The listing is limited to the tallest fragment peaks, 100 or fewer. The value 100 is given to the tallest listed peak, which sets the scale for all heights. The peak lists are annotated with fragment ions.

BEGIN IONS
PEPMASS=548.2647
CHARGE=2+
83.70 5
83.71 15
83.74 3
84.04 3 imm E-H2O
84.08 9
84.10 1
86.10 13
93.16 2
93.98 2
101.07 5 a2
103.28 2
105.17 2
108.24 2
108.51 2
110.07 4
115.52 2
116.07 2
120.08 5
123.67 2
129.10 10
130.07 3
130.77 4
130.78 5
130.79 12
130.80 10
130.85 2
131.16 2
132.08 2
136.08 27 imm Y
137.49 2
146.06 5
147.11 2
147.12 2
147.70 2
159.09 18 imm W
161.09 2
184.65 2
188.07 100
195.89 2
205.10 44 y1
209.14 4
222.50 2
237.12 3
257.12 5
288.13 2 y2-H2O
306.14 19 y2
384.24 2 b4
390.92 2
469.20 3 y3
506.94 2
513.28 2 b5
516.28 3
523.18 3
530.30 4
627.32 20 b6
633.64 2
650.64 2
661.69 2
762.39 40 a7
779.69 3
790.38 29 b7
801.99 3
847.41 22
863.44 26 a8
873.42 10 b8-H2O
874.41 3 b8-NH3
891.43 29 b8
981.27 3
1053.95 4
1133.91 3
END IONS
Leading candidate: GAVRENYTW (very high)
PTMs: none; Formula: C49H70N14O15; Precursor error: +0.3 ppm; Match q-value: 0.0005; Organism: Homo sapiens; Precursor neutral mass: 1094.515 Da

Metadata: Organism of origin: Homo sapiens. The workflow contained no protease digestion step. Note that the instrument was Q Exactive HF.